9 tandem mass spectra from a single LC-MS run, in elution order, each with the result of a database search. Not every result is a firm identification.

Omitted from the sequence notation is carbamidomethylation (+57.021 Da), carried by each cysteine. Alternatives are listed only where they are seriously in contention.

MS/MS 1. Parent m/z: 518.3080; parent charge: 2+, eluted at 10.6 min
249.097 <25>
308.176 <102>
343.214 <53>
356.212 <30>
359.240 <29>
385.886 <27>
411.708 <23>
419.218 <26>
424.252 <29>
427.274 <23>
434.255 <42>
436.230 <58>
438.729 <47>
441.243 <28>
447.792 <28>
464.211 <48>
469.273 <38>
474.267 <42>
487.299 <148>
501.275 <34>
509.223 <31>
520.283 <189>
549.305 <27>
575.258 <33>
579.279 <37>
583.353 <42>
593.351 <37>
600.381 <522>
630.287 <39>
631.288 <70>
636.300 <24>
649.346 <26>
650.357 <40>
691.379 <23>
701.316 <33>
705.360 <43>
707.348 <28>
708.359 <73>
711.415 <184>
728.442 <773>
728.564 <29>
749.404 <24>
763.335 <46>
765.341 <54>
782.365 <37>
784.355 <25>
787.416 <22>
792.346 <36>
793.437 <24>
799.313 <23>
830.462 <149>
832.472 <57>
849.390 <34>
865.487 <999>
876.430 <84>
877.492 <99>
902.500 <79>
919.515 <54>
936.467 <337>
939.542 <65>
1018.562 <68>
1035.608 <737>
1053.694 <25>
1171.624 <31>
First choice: VAHQLQALR - confident, 99%
Modified residues: none
Mass error: +2.8 ppm
Intensity explained: 43%
Backbone bonds with an ion: 4 of 8
Labelled peaks: 308.176 = b3, 356.212 = y6-NH3++, 359.240 = y3, 436.230 = b4, 441.243 = int. QLQA, 487.299 = y4, 583.353 = y5-NH3, 600.381 = y5, 711.415 = y6-NH3, 728.442 = y6, 919.515 = y8-NH3, 1035.608 = precursor

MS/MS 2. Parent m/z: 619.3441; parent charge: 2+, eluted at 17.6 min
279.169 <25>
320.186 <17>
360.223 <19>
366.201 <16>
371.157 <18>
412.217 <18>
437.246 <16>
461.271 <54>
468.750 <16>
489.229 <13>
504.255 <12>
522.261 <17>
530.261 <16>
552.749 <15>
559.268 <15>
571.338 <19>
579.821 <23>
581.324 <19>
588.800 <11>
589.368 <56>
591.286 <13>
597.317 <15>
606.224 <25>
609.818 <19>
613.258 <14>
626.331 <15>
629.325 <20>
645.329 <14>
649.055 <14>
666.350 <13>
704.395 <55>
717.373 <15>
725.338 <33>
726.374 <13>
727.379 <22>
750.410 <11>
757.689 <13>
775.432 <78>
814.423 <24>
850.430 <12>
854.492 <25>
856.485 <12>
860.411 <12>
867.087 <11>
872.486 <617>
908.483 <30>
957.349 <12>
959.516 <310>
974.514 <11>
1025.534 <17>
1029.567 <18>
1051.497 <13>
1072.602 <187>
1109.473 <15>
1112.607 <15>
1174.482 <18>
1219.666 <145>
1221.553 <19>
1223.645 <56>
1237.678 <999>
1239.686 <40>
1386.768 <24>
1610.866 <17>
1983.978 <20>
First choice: NSSIQLKTSFL - leaning, 70% or something unlisted - doubtful, 30%
Labelled peaks: 279.169 = y2, 366.201 = y3, 530.261 = b5, 872.486 = b8, 959.516 = b9, 1237.678 = precursor

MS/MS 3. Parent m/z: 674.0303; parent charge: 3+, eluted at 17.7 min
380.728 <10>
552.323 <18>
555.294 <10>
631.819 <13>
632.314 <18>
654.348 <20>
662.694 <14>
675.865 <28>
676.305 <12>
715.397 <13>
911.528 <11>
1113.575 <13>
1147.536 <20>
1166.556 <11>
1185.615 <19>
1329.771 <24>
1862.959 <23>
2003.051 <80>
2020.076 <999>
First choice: RPALNYPVYGETTQVRR - fairly confident, 90%
Modified residues: none
Mass error: +2.0 ppm
Intensity explained: 78%
Backbone bonds with an ion: 4 of 16
Labelled peaks: 380.728 = y6++, 552.323 = b5, 555.294 = y9++, 715.397 = b6, 1113.575 = b10-H2O, 2020.076 = precursor

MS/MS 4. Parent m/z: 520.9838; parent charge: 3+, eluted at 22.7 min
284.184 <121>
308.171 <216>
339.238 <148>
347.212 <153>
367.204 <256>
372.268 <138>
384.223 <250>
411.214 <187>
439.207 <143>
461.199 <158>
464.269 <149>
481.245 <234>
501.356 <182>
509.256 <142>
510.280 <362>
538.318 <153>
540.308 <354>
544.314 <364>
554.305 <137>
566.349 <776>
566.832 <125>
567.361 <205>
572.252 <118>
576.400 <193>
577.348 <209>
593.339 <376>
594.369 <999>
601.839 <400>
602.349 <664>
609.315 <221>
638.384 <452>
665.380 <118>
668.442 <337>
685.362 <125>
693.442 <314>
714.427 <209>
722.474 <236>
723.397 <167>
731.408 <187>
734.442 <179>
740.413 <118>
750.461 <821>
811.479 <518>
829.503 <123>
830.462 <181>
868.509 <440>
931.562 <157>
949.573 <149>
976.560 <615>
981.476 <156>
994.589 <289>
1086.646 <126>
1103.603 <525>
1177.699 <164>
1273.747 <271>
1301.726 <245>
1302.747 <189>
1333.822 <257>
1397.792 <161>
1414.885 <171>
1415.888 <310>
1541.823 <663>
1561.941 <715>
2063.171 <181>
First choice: QVRPIVGPFHAVLK - confident, 99%
Modified residues: none
Mass error: -0.3 ppm
Intensity explained: 42%
Backbone bonds with an ion: 9 of 13
Labelled peaks: 284.184 = y5++, 308.171 = int. HAV, 367.204 = b3-NH3, 439.207 = int. GPFH, 464.269 = b4-NH3, 567.361 = y5, 577.348 = b5-NH3, 593.339 = b11-NH3++, 594.369 = b5, 601.839 = b11++, 665.380 = int. PFHAVL, 693.442 = b6, 714.427 = y6, 750.461 = b7, 811.479 = y7, 829.503 = b8-H2O, 868.509 = y8, 976.560 = b9-H2O, 994.589 = b9, 1177.699 = y11, 1273.747 = a12, 1301.726 = b12, 1333.822 = y12, 1397.792 = b13-NH3

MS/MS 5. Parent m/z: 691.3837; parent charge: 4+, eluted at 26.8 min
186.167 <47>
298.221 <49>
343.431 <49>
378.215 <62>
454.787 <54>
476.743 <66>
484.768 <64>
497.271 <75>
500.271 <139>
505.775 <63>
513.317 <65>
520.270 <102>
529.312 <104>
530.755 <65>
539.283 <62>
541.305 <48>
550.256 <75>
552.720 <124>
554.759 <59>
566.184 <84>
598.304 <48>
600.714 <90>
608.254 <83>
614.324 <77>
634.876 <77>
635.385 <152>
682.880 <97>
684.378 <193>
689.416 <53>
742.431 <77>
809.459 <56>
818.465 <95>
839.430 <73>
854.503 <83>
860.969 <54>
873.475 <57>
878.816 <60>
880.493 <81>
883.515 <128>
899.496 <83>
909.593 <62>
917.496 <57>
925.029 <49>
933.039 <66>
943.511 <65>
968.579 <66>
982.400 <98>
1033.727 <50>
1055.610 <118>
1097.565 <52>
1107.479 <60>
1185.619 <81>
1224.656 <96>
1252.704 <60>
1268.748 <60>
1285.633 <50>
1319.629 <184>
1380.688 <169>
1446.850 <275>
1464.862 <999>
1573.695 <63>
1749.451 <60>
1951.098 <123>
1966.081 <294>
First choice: AAQKADVLTTGAGNPVGDKLNVITVGPR - fairly confident, 90%
Modified residues: none
Mass error: -1.1 ppm
Intensity explained: 43%
Backbone bonds with an ion: 9 of 27
Labelled peaks: 497.271 = int. PVGDK, 500.271 = b10++, 520.270 = b11-NH3++, 529.312 = y5, 634.876 = y12++, 684.378 = b7, 809.459 = y16-H2O++, 818.465 = y16++, 873.475 = y18-H2O++, 880.493 = b9-H2O, 933.039 = y19++, 968.579 = y9, 1268.748 = y12, 1446.850 = y14-H2O, 1464.862 = y14, 1966.081 = y20

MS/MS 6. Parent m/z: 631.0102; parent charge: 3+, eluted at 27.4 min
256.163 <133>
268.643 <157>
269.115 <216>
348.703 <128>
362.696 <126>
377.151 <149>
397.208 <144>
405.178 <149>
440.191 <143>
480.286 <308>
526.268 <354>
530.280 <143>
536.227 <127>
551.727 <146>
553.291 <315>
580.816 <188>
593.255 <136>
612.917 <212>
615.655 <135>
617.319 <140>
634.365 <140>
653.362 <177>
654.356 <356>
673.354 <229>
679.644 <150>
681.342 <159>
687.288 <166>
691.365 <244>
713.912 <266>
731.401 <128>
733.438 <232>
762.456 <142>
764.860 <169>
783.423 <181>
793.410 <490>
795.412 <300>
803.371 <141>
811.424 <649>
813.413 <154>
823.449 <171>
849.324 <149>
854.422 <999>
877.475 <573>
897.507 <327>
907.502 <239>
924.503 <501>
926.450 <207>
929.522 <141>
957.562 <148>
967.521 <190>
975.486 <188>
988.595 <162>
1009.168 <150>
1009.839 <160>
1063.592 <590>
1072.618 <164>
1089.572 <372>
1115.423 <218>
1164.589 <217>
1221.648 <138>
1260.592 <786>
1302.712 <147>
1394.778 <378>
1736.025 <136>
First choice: RPWNVASLIYETKGEK - fairly confident, 90%
Modified residues: none
Mass error: +4.7 ppm
Intensity explained: 26%
Backbone bonds with an ion: 6 of 15
Labelled peaks: 268.643 = b4-H2O++, 362.696 = b6++, 397.208 = b7-H2O++, 653.362 = b5, 673.354 = y6-H2O, 691.365 = y6, 793.410 = b7-H2O, 811.424 = b7, 854.422 = y7, 924.503 = b8, 967.521 = y8, 1221.648 = y11-NH3

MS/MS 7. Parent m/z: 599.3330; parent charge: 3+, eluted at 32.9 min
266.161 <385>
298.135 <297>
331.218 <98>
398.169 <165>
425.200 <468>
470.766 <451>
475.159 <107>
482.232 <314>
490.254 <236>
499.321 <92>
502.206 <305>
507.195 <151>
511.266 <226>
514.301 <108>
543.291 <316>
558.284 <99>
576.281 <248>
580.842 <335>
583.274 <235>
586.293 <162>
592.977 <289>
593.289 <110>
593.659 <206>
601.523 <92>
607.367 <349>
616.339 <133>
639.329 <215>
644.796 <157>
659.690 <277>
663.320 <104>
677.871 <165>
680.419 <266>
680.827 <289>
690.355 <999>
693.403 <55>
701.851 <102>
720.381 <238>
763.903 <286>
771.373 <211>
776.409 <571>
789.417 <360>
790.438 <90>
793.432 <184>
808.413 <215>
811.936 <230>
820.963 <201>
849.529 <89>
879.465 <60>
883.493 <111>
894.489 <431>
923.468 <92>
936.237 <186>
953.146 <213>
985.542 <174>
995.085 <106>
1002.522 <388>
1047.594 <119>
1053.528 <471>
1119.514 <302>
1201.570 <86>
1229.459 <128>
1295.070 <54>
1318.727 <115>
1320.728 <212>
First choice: RLGDTFVLTLSDFRR - confident, 99%
Modified residues: none
Mass error: +1.7 ppm
Intensity explained: 30%
Backbone bonds with an ion: 8 of 14
Labelled peaks: 331.218 = y2, 543.291 = b5, 576.281 = y4-NH3, 593.659 = precursor-NH3+++, 663.320 = y5-NH3, 677.871 = y11++, 690.355 = b6, 763.903 = y13++, 776.409 = y6-NH3, 789.417 = b7, 793.432 = y6, 811.936 = y14-NH3++, 894.489 = y7, 985.542 = b9-H2O

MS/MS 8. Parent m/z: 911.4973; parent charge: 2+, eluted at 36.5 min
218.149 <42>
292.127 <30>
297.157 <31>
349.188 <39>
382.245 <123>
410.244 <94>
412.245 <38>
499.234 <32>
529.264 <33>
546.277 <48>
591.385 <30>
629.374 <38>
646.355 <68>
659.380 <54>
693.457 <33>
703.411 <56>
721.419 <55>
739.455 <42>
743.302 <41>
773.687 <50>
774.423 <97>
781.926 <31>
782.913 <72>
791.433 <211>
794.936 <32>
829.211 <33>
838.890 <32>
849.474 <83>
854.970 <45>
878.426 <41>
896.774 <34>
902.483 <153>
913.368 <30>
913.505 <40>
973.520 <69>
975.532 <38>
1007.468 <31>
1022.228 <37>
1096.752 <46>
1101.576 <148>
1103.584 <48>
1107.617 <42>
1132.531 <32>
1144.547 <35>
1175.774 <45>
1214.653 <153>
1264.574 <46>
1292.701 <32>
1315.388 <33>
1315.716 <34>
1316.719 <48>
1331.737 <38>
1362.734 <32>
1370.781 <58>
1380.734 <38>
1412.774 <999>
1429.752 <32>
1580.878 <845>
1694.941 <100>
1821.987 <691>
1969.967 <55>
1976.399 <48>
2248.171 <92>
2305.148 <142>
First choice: AGLPAPTIQSLNLAWNR - fairly confident, 90%
Modified residues: none
Mass error: -5.3 ppm
Intensity explained: 60%
Backbone bonds with an ion: 7 of 16
Labelled peaks: 382.245 = a5, 410.244 = b5, 546.277 = y4, 703.411 = b8-H2O, 721.419 = b8, 781.926 = y14-H2O++, 849.474 = b9, 902.483 = precursor-H2O++, 973.520 = y8, 1101.576 = y9, 1214.653 = y10, 1315.716 = y11, 1316.719 = y11 isotope, 1412.774 = y12, 1580.878 = y14, 1821.987 = precursor

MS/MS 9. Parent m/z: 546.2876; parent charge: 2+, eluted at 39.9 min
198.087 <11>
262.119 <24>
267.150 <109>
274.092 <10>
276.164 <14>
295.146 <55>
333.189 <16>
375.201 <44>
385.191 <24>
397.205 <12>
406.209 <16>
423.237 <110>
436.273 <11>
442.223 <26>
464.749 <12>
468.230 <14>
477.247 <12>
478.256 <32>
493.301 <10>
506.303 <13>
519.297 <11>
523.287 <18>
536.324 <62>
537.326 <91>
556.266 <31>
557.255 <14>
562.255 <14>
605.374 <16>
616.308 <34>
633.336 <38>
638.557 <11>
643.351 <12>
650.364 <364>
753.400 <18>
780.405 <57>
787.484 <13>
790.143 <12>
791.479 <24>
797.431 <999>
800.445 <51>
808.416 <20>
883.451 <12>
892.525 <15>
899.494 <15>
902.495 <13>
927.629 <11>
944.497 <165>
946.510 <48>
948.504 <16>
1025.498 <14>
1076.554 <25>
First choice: FFFNIFTR - confident, 99%
Modified residues: none
Mass error: +0.6 ppm
Intensity explained: 74%
Backbone bonds with an ion: 6 of 7
Labelled peaks: 262.119 = int. FN, 267.150 = a2, 276.164 = y2, 295.146 = b2, 375.201 = int. FNI, 406.209 = y3-NH3, 423.237 = y3, 519.297 = y4-NH3, 536.324 = y4, 556.266 = b4, 633.336 = y5-NH3, 650.364 = y5, 780.405 = y6-NH3, 797.431 = y6, 944.497 = y7

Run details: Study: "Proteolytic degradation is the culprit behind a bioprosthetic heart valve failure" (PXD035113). organism=Homo sapiens. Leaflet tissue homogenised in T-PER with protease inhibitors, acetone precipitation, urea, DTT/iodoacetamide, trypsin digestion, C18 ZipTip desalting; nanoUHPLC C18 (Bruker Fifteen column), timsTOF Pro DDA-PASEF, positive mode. Cleavage enzyme: trypsin.